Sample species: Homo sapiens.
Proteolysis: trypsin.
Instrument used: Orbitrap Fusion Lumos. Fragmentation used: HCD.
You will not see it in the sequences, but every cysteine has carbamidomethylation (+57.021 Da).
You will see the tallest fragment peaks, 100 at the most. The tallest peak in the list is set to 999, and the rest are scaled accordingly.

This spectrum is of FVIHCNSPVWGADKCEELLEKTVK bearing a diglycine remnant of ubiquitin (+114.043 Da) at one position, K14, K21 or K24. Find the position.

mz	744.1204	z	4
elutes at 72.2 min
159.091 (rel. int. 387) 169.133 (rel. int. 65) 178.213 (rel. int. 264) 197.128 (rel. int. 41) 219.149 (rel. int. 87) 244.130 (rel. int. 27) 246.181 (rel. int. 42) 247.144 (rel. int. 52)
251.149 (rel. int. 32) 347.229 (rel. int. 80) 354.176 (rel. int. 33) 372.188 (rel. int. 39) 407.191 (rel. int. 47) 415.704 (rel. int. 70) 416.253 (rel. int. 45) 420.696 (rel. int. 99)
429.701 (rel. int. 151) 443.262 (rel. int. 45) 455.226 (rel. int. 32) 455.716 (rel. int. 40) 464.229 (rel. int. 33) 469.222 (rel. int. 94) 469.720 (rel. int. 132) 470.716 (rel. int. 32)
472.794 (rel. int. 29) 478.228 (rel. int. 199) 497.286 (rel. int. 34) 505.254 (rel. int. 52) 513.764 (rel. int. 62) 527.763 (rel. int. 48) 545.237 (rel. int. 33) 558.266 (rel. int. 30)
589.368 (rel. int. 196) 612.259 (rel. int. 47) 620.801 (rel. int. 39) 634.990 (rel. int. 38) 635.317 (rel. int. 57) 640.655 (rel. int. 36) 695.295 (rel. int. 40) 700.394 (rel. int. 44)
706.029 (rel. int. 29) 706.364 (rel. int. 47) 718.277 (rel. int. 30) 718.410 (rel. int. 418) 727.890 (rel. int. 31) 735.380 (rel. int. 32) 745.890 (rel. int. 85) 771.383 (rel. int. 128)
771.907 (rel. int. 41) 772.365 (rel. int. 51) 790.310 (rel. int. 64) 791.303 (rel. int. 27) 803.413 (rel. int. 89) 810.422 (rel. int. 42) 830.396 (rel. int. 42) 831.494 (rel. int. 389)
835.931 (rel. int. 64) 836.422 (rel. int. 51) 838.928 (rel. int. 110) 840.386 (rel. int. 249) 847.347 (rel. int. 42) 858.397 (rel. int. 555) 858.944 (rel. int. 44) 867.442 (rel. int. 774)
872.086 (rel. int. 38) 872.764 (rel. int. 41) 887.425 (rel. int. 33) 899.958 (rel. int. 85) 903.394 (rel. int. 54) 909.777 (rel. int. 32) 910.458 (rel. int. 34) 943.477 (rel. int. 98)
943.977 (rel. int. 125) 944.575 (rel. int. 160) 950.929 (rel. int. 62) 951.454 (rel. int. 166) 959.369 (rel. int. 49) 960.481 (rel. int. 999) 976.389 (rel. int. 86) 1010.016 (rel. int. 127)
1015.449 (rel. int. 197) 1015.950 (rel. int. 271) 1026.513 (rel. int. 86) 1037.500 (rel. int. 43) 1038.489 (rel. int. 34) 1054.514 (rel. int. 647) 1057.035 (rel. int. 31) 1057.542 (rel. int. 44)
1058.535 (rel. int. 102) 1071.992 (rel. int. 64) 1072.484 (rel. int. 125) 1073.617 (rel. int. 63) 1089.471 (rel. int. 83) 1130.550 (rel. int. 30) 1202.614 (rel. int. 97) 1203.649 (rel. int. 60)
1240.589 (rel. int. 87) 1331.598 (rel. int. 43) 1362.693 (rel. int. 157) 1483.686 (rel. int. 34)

Site = K21; peptide = FVIHCNSPVWGADKCEELLEK[+114.0429]TVK. The fragment evidence, y2 at 246.181 and y3 at 347.229, agrees with K21 but not with K24. The evidence from y5 at 718.410, y6 at 831.494 and b17++ at 1015.449 fits K21 and not K14.

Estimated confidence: 95%
Next best: FVIHCNSPVWGADKCEELLEKTVK[+114.0429] [5%]
Peaks accounted for, taking the likeliest candidate: y2 (246.181), y3 (347.229), y4 (589.368), y4+++ (197.128), y5 (718.410), y6 (831.494), y6++ (416.253), y7 (944.575), y7++ (472.794), y8 (1073.617), y10 (1362.693), y11++ (745.890), y12++ (803.413), y13++ (838.928), y14++ (867.442), y15++ (960.481), y15+++ (640.655), y16++ (1010.016), y17++ (1058.535), y17+++ (706.029), y21+++ (872.086), y22+++ (909.777), b2 (247.144), b4 (497.286), b7 (858.397), b7++ (429.701), b8++ (478.228), b9 (1054.514), b9++ (527.763), b10 (1240.589), b10++ (620.801), b13 (1483.686), b16++ (950.929), b17++ (1015.449), b18++ (1071.992), y5-H2O (700.394), b7-H2O (840.386), b7-H2O++ (420.696), b8-H2O++ (469.222), b8-NH3++ (469.720), b9-NH3 (1037.500), a2 (219.149), a7 (830.396), a9 (1026.513), int DK (244.130), int IH (251.149), int EK[+114.0429]-H2O (354.176), int EK[+114.0429] (372.188), int K[+114.0429]TV (443.262), immonium W (159.091), y17+++ isotope (706.364), b17++ isotope (1015.950)